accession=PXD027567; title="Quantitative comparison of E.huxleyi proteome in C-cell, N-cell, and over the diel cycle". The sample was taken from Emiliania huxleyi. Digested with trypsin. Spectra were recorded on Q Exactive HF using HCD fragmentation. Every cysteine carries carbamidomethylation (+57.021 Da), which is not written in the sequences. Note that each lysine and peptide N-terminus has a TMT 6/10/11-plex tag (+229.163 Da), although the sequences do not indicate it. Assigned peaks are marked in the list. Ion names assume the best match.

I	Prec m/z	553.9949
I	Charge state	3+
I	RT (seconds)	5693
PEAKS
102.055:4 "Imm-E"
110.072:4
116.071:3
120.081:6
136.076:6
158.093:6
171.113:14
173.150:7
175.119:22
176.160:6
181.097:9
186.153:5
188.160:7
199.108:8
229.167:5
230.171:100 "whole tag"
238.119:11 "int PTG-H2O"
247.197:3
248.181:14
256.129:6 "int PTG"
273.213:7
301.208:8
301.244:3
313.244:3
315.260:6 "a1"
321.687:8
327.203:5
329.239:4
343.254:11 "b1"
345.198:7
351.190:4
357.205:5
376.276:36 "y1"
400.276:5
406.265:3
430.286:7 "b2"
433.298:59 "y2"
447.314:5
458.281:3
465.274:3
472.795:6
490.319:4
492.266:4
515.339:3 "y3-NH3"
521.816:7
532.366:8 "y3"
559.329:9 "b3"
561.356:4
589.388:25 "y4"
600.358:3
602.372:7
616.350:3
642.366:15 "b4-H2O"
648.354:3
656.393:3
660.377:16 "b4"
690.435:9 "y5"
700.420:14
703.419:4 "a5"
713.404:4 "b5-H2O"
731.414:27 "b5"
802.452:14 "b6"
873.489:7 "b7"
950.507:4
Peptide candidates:
#1 LSETAAAPTGVGK: very strong, 99%
Mods: only the fixed ones | Calculated monoisotopic mass: 1658.9609 Da | Observed mass: 1658.963 Da | Stretches of unproven order: none